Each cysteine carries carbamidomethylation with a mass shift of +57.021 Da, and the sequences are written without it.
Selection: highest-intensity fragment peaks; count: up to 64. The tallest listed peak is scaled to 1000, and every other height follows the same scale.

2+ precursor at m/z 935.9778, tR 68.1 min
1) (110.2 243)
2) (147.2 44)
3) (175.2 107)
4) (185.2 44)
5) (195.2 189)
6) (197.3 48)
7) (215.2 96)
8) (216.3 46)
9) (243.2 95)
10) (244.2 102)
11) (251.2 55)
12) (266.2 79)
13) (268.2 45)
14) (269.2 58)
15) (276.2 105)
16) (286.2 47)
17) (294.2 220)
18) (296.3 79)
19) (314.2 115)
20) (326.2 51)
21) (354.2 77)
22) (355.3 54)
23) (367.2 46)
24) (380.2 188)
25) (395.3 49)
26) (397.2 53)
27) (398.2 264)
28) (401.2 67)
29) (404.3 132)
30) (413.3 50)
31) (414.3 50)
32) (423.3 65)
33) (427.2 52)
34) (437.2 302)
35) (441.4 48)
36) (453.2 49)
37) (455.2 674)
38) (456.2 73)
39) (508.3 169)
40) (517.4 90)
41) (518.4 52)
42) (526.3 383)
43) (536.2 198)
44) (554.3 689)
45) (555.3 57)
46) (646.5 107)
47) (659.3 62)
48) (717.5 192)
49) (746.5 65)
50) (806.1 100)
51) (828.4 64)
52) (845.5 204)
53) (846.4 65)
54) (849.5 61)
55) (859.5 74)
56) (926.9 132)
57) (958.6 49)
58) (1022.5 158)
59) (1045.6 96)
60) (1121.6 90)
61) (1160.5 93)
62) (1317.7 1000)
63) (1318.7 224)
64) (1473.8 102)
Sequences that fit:
  EMHGVPVVYLSQLNER | near certain
PTMs: none; Chemical formula: C82H131N23O25S; Theoretical neutral mass: 1869.9407 Da; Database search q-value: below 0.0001; Residues the ladder does not order: E1-M2, P6-V7, Q12-E15
Interpreted peaks:
175.2  y1
659.3  y5
746.5  y6
859.5  y7
1022.5  y8
1121.6  y9
1317.7  y11
1473.8  y13
806.1  y14^2
398.2  b3
455.2  b4
554.3  b5
849.5  b8
286.2  y2-H2O
401.2  y3-NH3
243.2  b2-H2O
380.2  b3-H2O
437.2  b4-H2O
536.2  b5-H2O
427.2  a4
526.3  a5
926.9  prec-H2O^2
110.2  Imm-H
456.2  b4 13C
555.3  b5 13C
1318.7  y11 13C

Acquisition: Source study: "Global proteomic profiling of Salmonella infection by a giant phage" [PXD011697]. Sample organism: Salmonella phage SPN3US. The sample: material: cells; medium: M9CA medium with glucose. Cleavage enzyme: trypsin. Source instrument: Orbitrap Fusion Lumos. Fragment m/z values are accurate only to about 0.5.